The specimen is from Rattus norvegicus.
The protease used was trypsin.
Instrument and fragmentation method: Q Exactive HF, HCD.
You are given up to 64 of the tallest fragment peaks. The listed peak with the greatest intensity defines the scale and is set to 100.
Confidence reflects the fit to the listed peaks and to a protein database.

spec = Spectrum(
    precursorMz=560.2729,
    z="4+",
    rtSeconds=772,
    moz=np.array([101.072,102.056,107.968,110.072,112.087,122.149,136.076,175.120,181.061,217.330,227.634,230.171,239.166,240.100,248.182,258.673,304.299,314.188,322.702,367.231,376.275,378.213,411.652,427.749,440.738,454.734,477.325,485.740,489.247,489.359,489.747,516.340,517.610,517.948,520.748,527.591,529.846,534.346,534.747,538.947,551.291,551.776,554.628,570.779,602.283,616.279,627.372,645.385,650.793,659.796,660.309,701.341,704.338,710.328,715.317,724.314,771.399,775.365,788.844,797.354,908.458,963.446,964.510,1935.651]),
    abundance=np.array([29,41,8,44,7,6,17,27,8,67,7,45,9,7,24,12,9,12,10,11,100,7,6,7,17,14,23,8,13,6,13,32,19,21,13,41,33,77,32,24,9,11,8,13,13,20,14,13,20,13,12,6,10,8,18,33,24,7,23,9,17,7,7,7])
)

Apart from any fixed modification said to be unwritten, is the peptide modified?
Yes, as follows: a TMT 6/10/11-plex tag on the N-terminus, carbamidomethylation on C7 and a TMT 6/10/11-plex tag on K15.

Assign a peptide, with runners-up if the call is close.
[TMT6plex]-HSGPYHC[Carbamidomethyl]YSEEQGTK[TMT6plex]
Posterior probability: 99%

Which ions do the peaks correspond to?
376.275	y1
477.325	y2
239.166	y2^2
534.346	y3
367.231	b1
227.634	b2^2
771.399	b5
908.458	b6
454.734	b6^2
534.747	b7^2
616.279	b8^2
659.796	b9^2
724.314	b10^2
788.844	b11^2
516.340	y3-H2O
258.673	y3-H2O^2
322.702	y4-H2O^2
650.793	b9-H2O^2
715.317	b10-H2O^2
101.072	immonium Q
102.056	immonium E
110.072	immonium H
136.076	immonium Y
230.171	intact tag

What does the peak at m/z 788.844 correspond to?
m/z 788.844, ion b11^2, the first 11 residues (HSGPYHCYSEE), charge 2+.

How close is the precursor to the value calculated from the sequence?
The calculated value is m/z 560.2717, and the resulting error is +2.1 ppm.

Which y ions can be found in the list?
y1, y2 and y3.

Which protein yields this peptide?
Semaphorin 4C (Sema4c, A0A096MJS2), residues 641 to 655.